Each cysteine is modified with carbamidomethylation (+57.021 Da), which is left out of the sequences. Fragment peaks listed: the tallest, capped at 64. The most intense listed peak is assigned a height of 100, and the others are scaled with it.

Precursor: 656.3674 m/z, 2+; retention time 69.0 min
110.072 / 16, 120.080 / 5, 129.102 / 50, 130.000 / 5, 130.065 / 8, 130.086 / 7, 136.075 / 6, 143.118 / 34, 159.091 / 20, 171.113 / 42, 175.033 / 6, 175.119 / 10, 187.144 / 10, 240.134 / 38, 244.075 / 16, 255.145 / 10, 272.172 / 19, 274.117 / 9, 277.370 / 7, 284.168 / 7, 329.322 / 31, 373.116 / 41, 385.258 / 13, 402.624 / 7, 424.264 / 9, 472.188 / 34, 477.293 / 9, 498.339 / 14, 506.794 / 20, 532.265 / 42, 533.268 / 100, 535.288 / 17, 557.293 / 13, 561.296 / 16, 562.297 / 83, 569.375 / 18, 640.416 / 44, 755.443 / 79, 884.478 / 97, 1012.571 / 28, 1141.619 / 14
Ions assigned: y1 = 175.119; y2 = 272.172; y3 = 385.258; y4 = 498.339; y5 = 569.375; y6 = 640.416; y7 = 755.443; y8 = 884.478; y9 = 1012.571; y9(2+) = 506.794; y10 = 1141.619; b2 = 171.113; b5 = 557.293; y2-NH3 = 255.145; a2 = 143.118
Putative IDs:
#1 GLEKEDAALLPR, 0.99
Molecular formula: C57H98N16O19 | Share of listed intensity explained: 43% | Protein match: Killer cell lectin-like receptor subfamily G member 2 (KLRG2, A4D1S0) | Protein positions: 225-236 | Organism: Homo sapiens | Precursor neutral mass: 1310.720 Da | Order not shown by the fragments: G1-L2

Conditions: This sample is of Homo sapiens origin. Precursors were fragmented using HCD.